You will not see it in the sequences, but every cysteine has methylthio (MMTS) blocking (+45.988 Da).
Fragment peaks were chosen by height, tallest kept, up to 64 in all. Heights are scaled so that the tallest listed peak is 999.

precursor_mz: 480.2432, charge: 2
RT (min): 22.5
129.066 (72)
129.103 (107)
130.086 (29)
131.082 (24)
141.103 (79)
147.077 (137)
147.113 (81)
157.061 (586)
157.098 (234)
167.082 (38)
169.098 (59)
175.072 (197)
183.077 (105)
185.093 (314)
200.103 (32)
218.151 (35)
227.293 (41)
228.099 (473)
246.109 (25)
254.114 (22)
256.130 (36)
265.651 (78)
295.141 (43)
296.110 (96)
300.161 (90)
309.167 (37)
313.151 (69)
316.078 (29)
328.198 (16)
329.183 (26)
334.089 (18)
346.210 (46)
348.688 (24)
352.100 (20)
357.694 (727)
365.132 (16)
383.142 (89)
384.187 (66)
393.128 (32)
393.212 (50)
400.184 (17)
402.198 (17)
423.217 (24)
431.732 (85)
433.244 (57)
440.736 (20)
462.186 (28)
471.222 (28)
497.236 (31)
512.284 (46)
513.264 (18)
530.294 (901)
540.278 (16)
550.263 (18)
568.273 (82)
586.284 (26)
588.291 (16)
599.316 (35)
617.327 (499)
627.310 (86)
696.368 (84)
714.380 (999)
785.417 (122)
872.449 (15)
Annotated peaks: 147.113 (y1 +K); 218.151 (y2 +A); 617.327 (y6); 309.167 (y6^2); 714.380 (y7 +P); 357.694 (y7^2); 785.417 (y8 +A); 393.212 (y8^2); 872.449 (y9 +S); 175.072 (b2 +SS); 246.109 (b3 +A); 129.103 (y1-18); 130.086 (y1-17); 599.316 (y6-18); 300.161 (y6-18^2); 696.368 (y7-18); 348.688 (y7-18^2); 157.061 (b2-18); 228.099 (b3-18); 147.077 (a2); 141.103 (internal-AP-28); 169.098 (internal-AP); 256.130 (internal-SAP); 400.184 (internal-DNGI); 497.236 (internal-PDNGI); 568.273 (internal-PDNGIA)
Leading candidate: SSAPDNGIAK
Reliability: fair
Alternative assignments: nothing close
Measured neutral mass: 958.472 Da

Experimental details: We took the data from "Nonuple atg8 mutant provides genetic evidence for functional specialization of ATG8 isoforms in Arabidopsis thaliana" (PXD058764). The specimen is from Arabidopsis thaliana. Experimental condition: strain: Col-0; material: seedlings, 7-day-old; extract: streptavidin pull-down of biotinylated proteins, on-bead trypsin digest. The enzyme used for digestion was trypsin. The spectra come from Orbitrap Exploris 480, and fragmentation was by HCD.